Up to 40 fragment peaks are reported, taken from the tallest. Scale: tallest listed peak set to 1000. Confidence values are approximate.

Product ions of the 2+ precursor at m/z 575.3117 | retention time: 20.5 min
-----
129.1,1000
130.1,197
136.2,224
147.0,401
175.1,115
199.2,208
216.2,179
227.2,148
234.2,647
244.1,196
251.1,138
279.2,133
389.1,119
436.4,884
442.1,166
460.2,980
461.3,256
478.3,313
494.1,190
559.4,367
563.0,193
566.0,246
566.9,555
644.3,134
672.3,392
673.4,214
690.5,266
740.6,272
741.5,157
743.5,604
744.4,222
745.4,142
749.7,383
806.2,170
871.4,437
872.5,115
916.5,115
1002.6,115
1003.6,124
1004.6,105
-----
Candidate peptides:
#1 YDKAIVPESK (confidence 99%)
Modifications: none; Chemical formula: C52H84N12O17; Precursor error: +1.0 ppm; Intensity explained: 66%; Cleavages seen: 8 of 9; Precursor neutral mass: 1148.609 Da; Order taken from the database: P7-E8
Ion assignments:
-----
129.1,1000 = y1-H2O
130.1,197 = unassigned
136.2,224 = unassigned
147.0,401 = y1
175.1,115 = unassigned
199.2,208 = unassigned
216.2,179 = y2-H2O
227.2,148 = unassigned
234.2,647 = y2
244.1,196 = unassigned
251.1,138 = a2
279.2,133 = b2
389.1,119 = b3-H2O
436.4,884 = y8++
442.1,166 = y4-H2O
460.2,980 = y4
461.3,256 = unassigned
478.3,313 = b4
494.1,190 = y9++
559.4,367 = y5
563.0,193 = unassigned
566.0,246 = unassigned
566.9,555 = unassigned
644.3,134 = unassigned
672.3,392 = y6
673.4,214 = unassigned
690.5,266 = b6
740.6,272 = unassigned
741.5,157 = unassigned
743.5,604 = y7
744.4,222 = y7 isotope
745.4,142 = unassigned
749.7,383 = unassigned
806.2,170 = unassigned
871.4,437 = y8
872.5,115 = y8 isotope
916.5,115 = b8
1002.6,115 = unassigned
1003.6,124 = b9
1004.6,105 = unassigned
-----

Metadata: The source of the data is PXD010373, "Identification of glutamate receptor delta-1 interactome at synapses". In terms of species, the sample is from Mus musculus. Sample details: strain: Swiss; material: brain synaptic membrane fraction; time: postnatal day 15; extract: immunoprecipitation, on-bead tryptic digest. Peptides were generated by digestion with trypsin. Instrument used: Orbitrap Fusion Lumos. Fragmentation used: HCD. Low-resolution MS/MS; allow 0.5 m/z on fragment masses.